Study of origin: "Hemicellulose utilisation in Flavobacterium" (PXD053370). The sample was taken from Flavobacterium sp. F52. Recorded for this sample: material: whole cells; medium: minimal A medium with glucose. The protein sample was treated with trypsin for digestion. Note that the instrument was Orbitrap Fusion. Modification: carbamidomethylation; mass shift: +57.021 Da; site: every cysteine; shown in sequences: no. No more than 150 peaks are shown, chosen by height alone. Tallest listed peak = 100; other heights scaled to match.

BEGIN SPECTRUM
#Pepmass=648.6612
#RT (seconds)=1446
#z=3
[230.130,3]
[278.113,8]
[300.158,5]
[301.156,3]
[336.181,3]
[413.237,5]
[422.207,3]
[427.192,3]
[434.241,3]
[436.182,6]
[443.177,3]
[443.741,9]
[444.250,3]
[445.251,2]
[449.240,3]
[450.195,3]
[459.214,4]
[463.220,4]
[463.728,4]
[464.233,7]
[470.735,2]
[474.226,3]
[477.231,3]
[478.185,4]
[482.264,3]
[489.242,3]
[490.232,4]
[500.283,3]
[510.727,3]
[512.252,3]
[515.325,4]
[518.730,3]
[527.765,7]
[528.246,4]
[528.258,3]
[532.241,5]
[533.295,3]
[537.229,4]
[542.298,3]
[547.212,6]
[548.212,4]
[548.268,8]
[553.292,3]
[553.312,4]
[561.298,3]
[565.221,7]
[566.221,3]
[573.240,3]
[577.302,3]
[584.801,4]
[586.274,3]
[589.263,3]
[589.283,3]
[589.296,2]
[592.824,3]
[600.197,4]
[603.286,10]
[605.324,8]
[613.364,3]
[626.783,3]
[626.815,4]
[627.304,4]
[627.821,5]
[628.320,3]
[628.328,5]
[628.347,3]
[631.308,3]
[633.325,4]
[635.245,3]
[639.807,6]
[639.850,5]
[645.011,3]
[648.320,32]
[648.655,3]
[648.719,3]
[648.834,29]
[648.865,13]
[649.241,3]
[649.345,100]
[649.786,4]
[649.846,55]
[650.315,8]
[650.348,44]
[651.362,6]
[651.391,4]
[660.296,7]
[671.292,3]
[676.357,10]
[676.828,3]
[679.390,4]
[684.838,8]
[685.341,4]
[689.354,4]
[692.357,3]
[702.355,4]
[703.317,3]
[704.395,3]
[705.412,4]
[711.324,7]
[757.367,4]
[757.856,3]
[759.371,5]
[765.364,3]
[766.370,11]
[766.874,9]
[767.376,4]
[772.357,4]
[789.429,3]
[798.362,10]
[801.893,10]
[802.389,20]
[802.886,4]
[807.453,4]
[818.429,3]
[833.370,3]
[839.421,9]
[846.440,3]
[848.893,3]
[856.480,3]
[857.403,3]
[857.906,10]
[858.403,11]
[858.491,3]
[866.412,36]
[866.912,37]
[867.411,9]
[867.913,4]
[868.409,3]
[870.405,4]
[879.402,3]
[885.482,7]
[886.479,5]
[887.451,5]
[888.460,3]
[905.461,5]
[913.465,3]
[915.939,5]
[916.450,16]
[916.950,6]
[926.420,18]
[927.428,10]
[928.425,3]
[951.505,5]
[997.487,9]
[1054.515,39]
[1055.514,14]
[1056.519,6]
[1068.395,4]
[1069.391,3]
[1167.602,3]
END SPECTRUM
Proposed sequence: no peptide assigned
Observed mass: 1942.962 Da